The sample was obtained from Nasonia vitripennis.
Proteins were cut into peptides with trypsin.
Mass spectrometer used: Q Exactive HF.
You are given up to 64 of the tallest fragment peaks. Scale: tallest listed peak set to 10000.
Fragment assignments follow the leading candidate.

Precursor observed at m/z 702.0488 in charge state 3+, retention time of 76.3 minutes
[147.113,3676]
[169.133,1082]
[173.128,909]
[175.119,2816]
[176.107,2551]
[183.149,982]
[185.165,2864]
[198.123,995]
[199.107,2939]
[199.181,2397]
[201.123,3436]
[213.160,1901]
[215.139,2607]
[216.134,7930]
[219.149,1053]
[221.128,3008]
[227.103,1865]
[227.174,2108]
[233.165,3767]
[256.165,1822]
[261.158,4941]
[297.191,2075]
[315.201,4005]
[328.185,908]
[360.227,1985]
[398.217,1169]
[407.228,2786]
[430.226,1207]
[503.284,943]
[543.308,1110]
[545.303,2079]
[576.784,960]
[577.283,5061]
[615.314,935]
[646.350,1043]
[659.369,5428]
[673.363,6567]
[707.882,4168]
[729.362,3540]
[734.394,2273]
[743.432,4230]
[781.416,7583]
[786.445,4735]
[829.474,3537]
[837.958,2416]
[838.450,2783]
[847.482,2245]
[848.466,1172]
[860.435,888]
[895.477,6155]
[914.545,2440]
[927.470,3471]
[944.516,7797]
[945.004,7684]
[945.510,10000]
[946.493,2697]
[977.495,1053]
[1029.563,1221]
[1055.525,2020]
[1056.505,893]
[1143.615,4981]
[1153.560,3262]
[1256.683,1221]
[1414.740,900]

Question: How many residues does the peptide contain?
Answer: Residue count: 18.

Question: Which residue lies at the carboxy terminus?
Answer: Arginine, i.e. R.

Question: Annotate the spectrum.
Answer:
y1: 175.119
b2-H2O: 198.123
b2-NH3: 199.107
b2: 216.134
internal-IF-CO: 233.165
internal-IF: 261.158
b3-H2O: 297.191
b3: 315.201
y5-H2O^2: 328.185
b4: 430.226
b5: 543.308
y4: 545.303
y5: 673.363
y12^2: 707.882
y13^2: 781.416
y6: 786.445
y14^2: 837.958
b8: 848.466
y15^2: 895.477
y7: 914.545
b9-NH3: 944.516
y16^2: 945.004
y16^2+i: 945.510
y8: 1029.563
y9: 1143.615
y10: 1256.683
y12: 1414.740

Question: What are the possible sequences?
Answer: SKVDIFSAINDKLQEQLR
Chance of being right: 99%